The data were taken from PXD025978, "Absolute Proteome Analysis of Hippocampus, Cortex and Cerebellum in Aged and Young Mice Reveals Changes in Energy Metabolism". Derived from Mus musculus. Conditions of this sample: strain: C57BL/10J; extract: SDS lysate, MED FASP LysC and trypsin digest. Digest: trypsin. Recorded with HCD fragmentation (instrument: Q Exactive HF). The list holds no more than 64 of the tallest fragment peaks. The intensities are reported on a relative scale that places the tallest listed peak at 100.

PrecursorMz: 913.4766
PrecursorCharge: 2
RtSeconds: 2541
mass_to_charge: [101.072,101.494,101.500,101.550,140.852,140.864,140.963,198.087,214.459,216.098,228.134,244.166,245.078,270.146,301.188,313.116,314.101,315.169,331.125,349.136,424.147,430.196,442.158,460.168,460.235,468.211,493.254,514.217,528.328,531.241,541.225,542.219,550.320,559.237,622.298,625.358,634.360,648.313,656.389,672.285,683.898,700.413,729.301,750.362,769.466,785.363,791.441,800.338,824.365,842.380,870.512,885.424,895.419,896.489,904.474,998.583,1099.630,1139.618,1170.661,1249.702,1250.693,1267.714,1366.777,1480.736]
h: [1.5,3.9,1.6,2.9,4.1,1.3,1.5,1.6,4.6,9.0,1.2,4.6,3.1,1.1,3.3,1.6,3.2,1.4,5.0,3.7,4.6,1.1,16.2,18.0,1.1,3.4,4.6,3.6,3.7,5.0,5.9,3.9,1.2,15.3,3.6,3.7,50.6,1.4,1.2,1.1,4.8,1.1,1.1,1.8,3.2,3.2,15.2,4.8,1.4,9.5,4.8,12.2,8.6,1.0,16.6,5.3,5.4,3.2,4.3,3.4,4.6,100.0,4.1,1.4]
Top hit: EDSQVPATQTLQRAGPK
Estimated confidence: high
Molecular formula: C76H128N24O28 | Precursor error: +3.1 ppm | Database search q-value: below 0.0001 | Organism: Mus musculus | Order taken from the database: E1-D2, S3-Q4, R13-A14, P16-K17
Labelled peaks:
- y2, 244.17
- y3, 301.19
- y5, 528.33
- y6, 656.39
- y7, 769.47
- y8, 870.51
- y9, 998.58
- y10, 1099.63
- y10^2, 550.32
- y11, 1170.66
- y12, 1267.71
- y12^2, 634.36
- y13, 1366.78
- y13^2, 683.90
- y15^2, 791.44
- b2, 245.08
- b4, 460.17
- b5, 559.24
- y12-18, 1249.70
- y12-17, 1250.69
- y12-18^2, 625.36
- b3-18, 314.10
- b4-18, 442.16
- b5-18, 541.23
- a5, 531.24
- precursor-18^2, 904.47
- internal SQ-18, 198.09
- internal SQ, 216.10
- internal QV, 228.13
- internal PAT, 270.15
- internal DSQ-18, 313.12
- internal SQV, 315.17
- internal DSQ, 331.13
- internal DSQV, 430.20
- imm. Q, 101.07